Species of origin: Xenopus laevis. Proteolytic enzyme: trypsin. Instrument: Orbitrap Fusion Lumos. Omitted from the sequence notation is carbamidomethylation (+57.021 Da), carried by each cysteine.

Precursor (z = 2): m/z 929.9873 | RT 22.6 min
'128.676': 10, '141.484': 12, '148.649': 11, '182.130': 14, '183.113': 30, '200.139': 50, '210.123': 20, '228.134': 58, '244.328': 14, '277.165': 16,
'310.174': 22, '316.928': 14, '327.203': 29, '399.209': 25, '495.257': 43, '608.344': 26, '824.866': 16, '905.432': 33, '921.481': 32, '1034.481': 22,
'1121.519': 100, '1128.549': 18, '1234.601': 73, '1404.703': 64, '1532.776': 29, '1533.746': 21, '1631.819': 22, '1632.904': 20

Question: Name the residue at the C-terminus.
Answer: R, that is, arginine.

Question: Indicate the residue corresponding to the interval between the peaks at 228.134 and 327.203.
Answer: A residue mass of 99.068, that of valine (V), matches the observed gap of 99.069.

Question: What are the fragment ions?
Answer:
a2	200.139
b2-H2O	210.123
b2	228.134
b3-NH3	310.174
b3	327.203
y3	399.209
b5-NH3	495.257
b6-NH3	608.344
y7	905.432
precursor-NH3 2+	921.481
y8	1034.481
y9	1121.519
y10	1234.601
y12	1404.703
y13	1532.776
y14	1631.819

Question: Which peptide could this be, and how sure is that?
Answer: QVVQGLLSETYLESHR [0.99]

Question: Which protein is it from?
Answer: DNA replication licensing factor mcm7-B (mcm7-b, Q7ZXB1), residues 286 to 301.